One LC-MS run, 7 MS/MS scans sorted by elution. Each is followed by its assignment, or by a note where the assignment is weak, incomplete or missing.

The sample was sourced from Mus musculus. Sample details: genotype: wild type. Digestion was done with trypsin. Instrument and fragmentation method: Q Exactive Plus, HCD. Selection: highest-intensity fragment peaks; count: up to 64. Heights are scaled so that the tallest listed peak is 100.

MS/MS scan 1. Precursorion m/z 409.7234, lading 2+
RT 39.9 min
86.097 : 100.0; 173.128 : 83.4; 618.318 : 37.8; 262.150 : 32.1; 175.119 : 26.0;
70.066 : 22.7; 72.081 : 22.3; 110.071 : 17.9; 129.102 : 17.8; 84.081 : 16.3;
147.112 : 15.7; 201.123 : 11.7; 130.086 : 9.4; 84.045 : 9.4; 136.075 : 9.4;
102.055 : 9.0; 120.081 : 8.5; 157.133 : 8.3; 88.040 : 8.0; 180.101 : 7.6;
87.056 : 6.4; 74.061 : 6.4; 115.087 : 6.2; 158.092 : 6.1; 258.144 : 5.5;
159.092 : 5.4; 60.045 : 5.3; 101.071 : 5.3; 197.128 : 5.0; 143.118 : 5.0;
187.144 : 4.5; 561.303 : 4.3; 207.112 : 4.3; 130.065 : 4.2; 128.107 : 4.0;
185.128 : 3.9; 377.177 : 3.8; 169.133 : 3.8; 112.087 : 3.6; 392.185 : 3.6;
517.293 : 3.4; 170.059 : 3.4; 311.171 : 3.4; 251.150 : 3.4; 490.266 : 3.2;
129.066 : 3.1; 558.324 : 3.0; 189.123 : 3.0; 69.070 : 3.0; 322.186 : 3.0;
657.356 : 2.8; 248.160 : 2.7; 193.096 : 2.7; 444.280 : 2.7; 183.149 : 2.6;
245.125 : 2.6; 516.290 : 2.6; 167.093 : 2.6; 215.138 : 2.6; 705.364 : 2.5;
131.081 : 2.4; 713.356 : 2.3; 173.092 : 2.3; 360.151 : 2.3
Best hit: SIGAIDSR
Estimated confidence: high, 99%
Mass error: +3.5 ppm | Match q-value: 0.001 | Species: Mus musculus | Specificity: one end was not made by the enzyme
What each peak is: {"a1": 60.045, "L/I immonium": 86.097, "D immonium": 88.040, "internal-GA-28": 101.071, "R-17 immonium": 112.087, "internal-GA": 129.066, "internal-AI-28": 157.133, "y1-17": 158.092, "a2": 173.128, "y1": 175.119, "internal-AI": 185.128, "b2": 201.123, "y2-17": 245.125, "b3": 258.144, "y2": 262.150, "b4-18": 311.171, "y3-17": 360.151, "y3": 377.177, "y4": 490.266, "y5": 561.303, "y6": 618.318}

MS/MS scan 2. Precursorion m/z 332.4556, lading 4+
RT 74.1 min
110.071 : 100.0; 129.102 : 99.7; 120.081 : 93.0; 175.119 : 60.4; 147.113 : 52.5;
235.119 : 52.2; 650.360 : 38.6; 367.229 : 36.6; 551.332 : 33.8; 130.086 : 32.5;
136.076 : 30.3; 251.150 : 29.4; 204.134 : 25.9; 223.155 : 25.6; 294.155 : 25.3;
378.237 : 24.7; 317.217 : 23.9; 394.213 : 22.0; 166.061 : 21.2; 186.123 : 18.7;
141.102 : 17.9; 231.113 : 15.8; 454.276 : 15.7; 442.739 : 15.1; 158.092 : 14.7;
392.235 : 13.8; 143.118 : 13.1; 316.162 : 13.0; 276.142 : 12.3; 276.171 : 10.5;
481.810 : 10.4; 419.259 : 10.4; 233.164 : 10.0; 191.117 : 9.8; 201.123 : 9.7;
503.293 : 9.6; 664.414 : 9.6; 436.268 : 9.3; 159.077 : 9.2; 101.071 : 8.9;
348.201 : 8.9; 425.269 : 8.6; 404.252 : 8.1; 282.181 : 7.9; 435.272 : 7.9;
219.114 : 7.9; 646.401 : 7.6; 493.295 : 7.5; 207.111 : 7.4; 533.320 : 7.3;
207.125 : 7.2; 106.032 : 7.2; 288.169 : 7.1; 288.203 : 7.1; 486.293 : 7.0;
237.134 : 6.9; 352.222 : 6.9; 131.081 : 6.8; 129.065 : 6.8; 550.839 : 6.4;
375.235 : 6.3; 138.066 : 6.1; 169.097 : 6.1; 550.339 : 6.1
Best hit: AGVHIK[Carbamidomethyl]LPHLGK
Estimated confidence: fairly high, 85%
Mass error: +0.1 ppm | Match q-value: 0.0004 | Species: Mus musculus
What each peak is: {"a2": 101.071, "H immonium": 110.071, "b2": 129.065, "y1-18": 129.102, "y1-17": 130.086, "y1": 147.113, "y2-18": 186.123, "y2": 204.134, "y5^2": 276.171, "internal-GVH": 294.155, "y3": 317.217, "internal-LPH": 348.201, "y9^3": 367.229, "y11^3": 419.259, "y7^2": 425.269, "y4-18": 436.268, "y4": 454.276, "y8^2": 481.810, "internal-K[Carbamidomethyl]LPH": 533.320, "y9^2": 550.339, "y9^2+i": 550.839, "y5": 551.332, "y6": 664.414}

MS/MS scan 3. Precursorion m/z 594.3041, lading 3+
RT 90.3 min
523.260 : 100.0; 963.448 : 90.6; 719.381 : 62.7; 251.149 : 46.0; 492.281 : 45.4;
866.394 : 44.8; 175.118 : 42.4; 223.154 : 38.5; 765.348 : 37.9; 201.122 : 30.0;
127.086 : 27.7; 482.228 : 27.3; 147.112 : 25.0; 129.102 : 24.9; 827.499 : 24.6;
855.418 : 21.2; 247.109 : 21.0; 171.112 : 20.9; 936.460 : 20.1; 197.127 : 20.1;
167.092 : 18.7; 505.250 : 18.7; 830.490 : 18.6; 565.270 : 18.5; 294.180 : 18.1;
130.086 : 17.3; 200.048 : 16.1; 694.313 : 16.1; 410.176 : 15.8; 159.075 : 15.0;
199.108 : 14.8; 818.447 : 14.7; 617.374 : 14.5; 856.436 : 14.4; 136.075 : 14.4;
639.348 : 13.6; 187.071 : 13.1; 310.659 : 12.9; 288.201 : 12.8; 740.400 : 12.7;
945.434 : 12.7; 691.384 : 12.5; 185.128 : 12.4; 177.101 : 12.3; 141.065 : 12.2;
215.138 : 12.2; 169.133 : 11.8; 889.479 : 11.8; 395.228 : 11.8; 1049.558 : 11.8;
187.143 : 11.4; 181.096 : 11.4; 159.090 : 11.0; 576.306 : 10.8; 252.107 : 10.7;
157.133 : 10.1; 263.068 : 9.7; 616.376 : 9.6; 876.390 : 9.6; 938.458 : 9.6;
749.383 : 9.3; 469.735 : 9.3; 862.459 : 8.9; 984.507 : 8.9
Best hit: [Carbamidomethyl]-HGGTIPVVPTAEFQDR
Estimated confidence: low, 40%
Also possible: H[Carbamidomethyl]GGTIPVVPTAEFQDR - very low, 30%
Same sequence; the site is what is uncertain.
What each peak is for the first candidate: {"internal-GT-18": 141.065, "internal-GT": 159.075, "a1": 167.092, "internal-PV-28": 169.133, "internal-PT-28": 171.112, "y1": 175.118, "internal-PT-18": 181.096, "internal-TI-28": 187.143, "internal-PV": 197.127, "internal-PT": 199.108, "internal-TI": 215.138, "b2": 252.107, "b6^2": 310.659, "b4": 410.176, "y8^2": 482.228, "b5-18": 505.250, "b5": 523.260, "y4": 565.270, "a7": 691.384, "y5": 694.313, "b7": 719.381, "y6": 765.348, "b8": 818.447, "y7": 866.394, "y8-18": 945.434, "y8": 963.448}

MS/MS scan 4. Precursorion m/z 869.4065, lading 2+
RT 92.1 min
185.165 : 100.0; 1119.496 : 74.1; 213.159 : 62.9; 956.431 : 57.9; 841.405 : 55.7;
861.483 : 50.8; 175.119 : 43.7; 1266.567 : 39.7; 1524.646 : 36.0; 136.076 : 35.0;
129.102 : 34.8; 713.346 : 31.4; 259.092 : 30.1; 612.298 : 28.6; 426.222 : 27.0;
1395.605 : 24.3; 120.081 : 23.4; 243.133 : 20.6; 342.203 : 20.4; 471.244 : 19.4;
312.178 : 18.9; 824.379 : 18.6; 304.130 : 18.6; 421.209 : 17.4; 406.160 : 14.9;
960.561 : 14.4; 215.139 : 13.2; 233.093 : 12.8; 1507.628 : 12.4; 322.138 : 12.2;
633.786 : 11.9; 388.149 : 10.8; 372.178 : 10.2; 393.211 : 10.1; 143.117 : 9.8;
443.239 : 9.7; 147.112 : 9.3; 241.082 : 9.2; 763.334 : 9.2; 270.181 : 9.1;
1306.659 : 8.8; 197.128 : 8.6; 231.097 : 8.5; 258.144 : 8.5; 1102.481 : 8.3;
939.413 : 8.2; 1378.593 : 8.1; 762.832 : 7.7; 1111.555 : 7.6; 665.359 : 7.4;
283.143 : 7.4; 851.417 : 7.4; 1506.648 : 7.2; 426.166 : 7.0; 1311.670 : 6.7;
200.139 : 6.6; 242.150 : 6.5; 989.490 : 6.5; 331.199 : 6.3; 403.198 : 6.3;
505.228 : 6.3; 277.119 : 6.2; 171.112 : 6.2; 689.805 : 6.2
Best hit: VIEEFYN[Deamidated]QTWNHR isolated at M+1
Estimated confidence: fairly high, 90%
Species: Mus musculus
What each peak is: {"F immonium": 120.081, "Y immonium": 136.076, "y1": 175.119, "a2": 185.165, "b2": 213.159, "internal-IE-28": 215.139, "internal-EE-28": 231.097, "internal-EE-18": 241.082, "internal-IE": 243.133, "internal-EE": 259.092, "internal-EF": 277.119, "y2": 312.178, "b3": 342.203, "internal-IEE": 372.178, "internal-EEF-18": 388.149, "internal-EEF": 406.160, "y6^2": 421.209, "internal-FYN[Deamidated]": 426.166, "y3": 426.222, "b4": 471.244, "y4": 612.298, "y9^2": 633.786, "y5": 713.346, "y11^2": 762.832, "y11^2+i": 763.334, "y6-17": 824.379, "y6": 841.405, "y7-17": 939.413, "y7": 956.431, "y8": 1119.496, "y9": 1266.567, "y10-17": 1378.593, "y10": 1395.605, "y11-18": 1506.648, "y11-17": 1507.628, "y11": 1524.646}

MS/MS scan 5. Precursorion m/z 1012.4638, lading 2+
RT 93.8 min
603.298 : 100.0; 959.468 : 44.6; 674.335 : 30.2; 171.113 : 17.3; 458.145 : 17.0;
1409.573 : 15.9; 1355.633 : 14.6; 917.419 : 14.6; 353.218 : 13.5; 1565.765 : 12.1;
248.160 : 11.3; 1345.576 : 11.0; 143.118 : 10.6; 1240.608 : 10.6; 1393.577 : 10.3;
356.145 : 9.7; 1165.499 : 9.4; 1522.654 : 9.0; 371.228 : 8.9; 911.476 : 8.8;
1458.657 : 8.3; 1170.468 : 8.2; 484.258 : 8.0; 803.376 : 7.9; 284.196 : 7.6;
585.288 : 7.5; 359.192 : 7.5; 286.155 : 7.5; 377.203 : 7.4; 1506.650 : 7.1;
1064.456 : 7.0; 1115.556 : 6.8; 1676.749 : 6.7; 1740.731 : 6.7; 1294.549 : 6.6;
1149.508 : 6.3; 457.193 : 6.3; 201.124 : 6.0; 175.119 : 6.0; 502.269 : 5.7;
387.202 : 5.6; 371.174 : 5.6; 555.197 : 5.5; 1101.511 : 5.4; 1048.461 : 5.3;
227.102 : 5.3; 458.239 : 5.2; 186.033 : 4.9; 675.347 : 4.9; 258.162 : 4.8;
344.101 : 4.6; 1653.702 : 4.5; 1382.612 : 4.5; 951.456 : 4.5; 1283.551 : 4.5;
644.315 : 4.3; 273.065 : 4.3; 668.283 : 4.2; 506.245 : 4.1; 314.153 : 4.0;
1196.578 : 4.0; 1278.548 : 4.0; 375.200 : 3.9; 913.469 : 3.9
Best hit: AVISMLN[Deamidated]ETM[Oxidation]NEAPEETK
Estimated confidence: high, 99%
Mass error: +0.2 ppm | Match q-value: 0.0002 | Species: Mus musculus
What each peak is: {"a2": 143.118, "b2": 171.113, "internal-IS": 201.124, "internal-PE": 227.102, "y2": 248.160, "b3": 284.196, "b4-18": 353.218, "internal-PEE": 356.145, "y3-18": 359.192, "b4": 371.228, "y3": 377.203, "internal-PEET": 457.193, "b5-18": 484.258, "b5": 502.269, "y4": 506.245, "y5-18": 585.288, "y5": 603.298, "y6": 674.335, "y7": 803.376, "y8": 917.419, "y9": 1064.456, "y10-64": 1101.511, "y10": 1165.499, "y11": 1294.549, "y12-64": 1345.576, "y12": 1409.573, "y13-64": 1458.657, "y13": 1522.654, "y14": 1653.702, "y15": 1740.731}

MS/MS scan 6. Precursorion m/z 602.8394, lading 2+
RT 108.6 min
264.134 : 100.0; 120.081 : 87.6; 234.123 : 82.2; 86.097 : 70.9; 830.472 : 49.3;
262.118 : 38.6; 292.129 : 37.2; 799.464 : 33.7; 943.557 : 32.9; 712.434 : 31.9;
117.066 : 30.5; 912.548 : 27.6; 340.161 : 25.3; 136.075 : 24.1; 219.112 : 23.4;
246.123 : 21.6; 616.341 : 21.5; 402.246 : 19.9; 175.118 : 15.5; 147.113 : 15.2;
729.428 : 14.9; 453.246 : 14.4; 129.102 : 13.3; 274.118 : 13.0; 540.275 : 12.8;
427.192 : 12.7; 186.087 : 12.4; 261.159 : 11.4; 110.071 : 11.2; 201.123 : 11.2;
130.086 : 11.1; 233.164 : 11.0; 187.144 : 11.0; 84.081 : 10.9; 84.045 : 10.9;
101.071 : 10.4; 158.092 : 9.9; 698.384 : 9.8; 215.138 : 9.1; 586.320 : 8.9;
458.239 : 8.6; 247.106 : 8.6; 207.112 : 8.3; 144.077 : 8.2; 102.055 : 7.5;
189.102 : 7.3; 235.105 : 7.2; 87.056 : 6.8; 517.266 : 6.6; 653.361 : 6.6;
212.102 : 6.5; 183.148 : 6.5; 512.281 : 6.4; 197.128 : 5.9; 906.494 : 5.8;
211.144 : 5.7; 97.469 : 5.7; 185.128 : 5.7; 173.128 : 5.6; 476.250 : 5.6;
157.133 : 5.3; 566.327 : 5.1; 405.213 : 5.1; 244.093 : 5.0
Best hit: [Carbamidomethyl]-GFITIVDVQR
Estimated confidence: medium, 70%
What each peak is: {"Q-17 immonium": 84.045, "L/I immonium": 86.097, "a1": 87.056, "Q immonium": 101.071, "F immonium": 120.081, "y1-17": 158.092, "y1": 175.118, "internal-IT-28": 187.144, "internal-IT-18": 197.128, "internal-IT": 215.138, "internal-FI-28": 233.164, "a2": 234.123, "internal-FI": 261.159, "b2": 262.118, "y3": 402.246, "b4-18": 458.239, "b4": 476.250, "y5": 616.341, "y6": 729.428, "y7": 830.472, "y8": 943.557}

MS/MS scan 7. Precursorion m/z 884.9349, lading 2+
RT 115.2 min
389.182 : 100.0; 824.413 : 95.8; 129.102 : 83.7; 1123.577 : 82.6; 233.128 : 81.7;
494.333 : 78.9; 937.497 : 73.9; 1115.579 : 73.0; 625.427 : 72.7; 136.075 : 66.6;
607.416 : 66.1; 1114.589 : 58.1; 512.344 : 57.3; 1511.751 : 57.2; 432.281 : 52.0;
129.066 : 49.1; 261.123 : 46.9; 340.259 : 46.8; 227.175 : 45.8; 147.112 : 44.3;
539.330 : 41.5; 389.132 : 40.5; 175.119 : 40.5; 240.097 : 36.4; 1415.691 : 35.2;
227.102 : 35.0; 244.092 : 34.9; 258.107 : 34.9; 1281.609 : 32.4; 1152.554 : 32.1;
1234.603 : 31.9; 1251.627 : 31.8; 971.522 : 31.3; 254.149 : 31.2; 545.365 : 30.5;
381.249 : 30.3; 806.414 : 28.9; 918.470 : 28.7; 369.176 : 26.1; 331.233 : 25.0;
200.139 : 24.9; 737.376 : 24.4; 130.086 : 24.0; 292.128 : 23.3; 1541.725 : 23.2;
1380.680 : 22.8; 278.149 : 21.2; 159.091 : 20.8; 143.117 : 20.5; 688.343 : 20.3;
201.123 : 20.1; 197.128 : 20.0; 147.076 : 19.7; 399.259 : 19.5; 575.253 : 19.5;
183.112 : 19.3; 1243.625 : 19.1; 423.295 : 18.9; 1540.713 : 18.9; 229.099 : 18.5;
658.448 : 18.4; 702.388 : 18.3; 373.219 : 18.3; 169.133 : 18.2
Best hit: EQPYQWLSYQEVAK
Estimated confidence: high, 99%
Mass error: +4.8 ppm | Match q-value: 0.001 | Species: Mus musculus | Specificity: one end was not made by the enzyme
What each peak is: {"y1-18": 129.102, "y1-17": 130.086, "Y immonium": 136.075, "y1": 147.112, "W immonium": 159.091, "y2-18": 200.139, "y2-17": 201.123, "b2-18": 240.097, "b2": 258.107, "internal-QPY": 389.182, "internal-PYQWL": 688.343, "y6": 737.376, "y7": 824.413, "y8": 937.497, "y9": 1123.577, "y10-17": 1234.603, "y10": 1251.627, "y12": 1511.751}